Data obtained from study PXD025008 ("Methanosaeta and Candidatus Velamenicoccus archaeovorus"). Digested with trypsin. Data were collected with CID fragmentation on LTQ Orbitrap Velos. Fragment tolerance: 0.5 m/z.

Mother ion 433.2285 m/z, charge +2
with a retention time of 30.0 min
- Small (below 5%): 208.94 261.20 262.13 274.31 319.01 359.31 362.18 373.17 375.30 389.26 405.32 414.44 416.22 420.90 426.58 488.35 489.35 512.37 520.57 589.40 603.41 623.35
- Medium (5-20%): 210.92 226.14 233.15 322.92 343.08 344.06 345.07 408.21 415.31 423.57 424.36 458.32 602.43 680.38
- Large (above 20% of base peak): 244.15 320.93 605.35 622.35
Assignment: FLM(+15.99)VDPK (95%)
PTMs: oxidation on M3
Chemical formula: C40H64N8O11S
Calculated monoisotopic mass: 864.4415 Da
Mass error: +1.1 ppm
Explained intensity: 55%
Bonds covered: 4 of 6
Measured neutral mass: 864.442 Da
Residues the ladder does not order: F1-L2, P6-K7
Explained peaks:
226.14 y2-18
233.15 a2
244.15 y2
261.20 b2
359.31 y3
408.21 b3
458.32 y4
489.35 b4-18
605.35 y5
622.35 b5
623.35 b5 M+1